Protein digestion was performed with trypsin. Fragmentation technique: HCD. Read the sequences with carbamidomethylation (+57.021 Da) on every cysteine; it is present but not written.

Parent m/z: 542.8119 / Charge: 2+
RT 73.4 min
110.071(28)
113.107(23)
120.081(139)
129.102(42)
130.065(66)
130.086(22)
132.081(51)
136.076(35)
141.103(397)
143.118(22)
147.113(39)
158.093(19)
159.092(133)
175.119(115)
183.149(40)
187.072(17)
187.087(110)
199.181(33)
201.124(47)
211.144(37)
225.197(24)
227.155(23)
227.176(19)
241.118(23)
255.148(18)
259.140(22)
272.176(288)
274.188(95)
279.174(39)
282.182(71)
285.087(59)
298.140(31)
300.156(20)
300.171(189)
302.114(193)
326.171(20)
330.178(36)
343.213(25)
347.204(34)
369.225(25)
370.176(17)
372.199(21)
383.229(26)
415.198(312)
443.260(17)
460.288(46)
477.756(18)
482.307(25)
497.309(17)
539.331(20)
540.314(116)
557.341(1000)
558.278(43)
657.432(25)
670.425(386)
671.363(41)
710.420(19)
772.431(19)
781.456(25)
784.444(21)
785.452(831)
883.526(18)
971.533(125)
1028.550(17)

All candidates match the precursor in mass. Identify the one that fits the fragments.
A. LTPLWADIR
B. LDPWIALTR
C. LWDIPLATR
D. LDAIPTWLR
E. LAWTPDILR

C; LWDIPLATR.

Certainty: firm
Matched peaks:
- 158.093: y1-17
- 159.092: imm. W
- 175.119: y1
- 183.149: int(IP-28)
- 211.144: int(IP)
- 259.140: y2-17
- 272.176: a2
- 279.174: y5(2+)
- 282.182: int(PLA)
- 300.171: b2
- 302.114: int(WD)
- 326.171: int(DIP)
- 330.178: y3-17
- 347.204: y3
- 383.229: int(PLAT)
- 415.198: b3
- 443.260: y4-17
- 460.288: y4
- 477.756: y8-17(2+)
- 539.331: y5-18
- 540.314: y5-17
- 557.341: y5
- 670.425: y6
- 785.452: y7
- 971.533: y8